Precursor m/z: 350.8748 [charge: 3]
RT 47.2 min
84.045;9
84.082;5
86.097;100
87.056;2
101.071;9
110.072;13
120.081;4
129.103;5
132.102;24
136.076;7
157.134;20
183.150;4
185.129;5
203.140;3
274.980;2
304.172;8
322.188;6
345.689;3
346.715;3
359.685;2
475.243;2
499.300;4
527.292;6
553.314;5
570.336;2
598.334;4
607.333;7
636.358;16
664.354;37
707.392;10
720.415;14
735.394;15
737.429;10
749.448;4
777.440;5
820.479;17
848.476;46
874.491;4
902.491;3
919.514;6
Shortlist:
* ALHERIQAL | 65%
* VQKHNIQAL | 30%
Observed mass: 1049.603 Da
Peak identities for the first candidate: 84.05 is imm. E-H2O, 86.10 is imm. L/I, 101.07 is imm. Q, 110.07 is imm. H, 132.10 is y1, 157.13 is a2, 185.13 is b2, 203.14 is y2, 304.17 is b5 2+, 322.19 is b3, 527.29 is int(ERIQ), 607.33 is b5, 720.42 is b6, 820.48 is a7, 848.48 is b7, 902.49 is b8-NH3, 919.51 is b8

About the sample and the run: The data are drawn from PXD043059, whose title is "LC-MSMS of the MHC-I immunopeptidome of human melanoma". The sample was obtained from Homo sapiens. Sample details: extract: MHC class I immunoprecipitated peptides. Sample preparation did not include digestion with a protease. The instrument used was orbitrap.